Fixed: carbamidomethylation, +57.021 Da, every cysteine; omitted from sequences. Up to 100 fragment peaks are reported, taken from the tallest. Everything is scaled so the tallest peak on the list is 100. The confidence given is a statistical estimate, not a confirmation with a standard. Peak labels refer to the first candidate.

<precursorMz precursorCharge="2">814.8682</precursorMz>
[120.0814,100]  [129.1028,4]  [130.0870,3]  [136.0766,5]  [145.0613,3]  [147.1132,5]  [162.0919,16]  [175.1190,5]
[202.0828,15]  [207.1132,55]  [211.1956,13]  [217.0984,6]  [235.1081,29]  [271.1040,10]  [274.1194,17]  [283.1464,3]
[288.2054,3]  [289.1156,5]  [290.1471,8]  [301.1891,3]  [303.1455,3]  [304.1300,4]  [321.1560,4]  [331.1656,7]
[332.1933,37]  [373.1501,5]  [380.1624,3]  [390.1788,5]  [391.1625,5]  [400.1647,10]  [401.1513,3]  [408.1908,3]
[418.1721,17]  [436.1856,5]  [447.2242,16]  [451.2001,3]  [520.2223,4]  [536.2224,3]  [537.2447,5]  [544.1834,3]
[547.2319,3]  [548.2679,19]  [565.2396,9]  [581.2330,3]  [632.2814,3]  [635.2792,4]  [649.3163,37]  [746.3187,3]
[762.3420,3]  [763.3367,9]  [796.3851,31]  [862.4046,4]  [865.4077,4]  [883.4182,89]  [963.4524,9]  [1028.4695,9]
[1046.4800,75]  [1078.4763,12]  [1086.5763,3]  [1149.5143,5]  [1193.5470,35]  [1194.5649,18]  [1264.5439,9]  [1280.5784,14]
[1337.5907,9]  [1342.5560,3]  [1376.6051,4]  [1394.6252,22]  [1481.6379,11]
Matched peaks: y1 at 147.1132; y3 at 332.1933; y4 at 447.2242; y5 at 548.2679; y6 at 649.3163; y7 at 796.3851; y8 at 883.4182; y9 at 1046.4800; y10 at 1193.5470; y11 at 1280.5784; y13 at 1394.6252; b2 at 235.1081; b5 at 436.1856; b7 at 746.3187; y1-H2O at 129.1028; y1-NH3 at 130.0870; y7-NH3^2 at 390.1788; y8-H2O at 865.4077; y9-H2O at 1028.4695; y13-H2O at 1376.6051; b2-H2O at 217.0984; b3-H2O at 274.1194; b5-H2O at 418.1721; b6-H2O at 565.2396; a2 at 207.1132; a5 at 408.1908; internal-SG at 145.0613; internal-SGG at 202.0828; internal-SGGS at 289.1156; imm(F) at 120.0814; imm(Y) at 136.0766
Rank 1: FSGGSFYSFTTDGQK
Estimated confidence: 99%
Next best: none in contention
Molecular formula: C74H101N17O25; Explained intensity: 75%; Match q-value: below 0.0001; Protein: Pyridoxamine 5'-phosphate oxidase family protein (BruAb1_1369, Q57CD4); Position in protein: 40-54

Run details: In terms of species, the sample is from Brucella abortus. Conditions of this sample: strain: 104-M; material: cells. Cleaved with trypsin. The spectra were recorded on Q Exactive.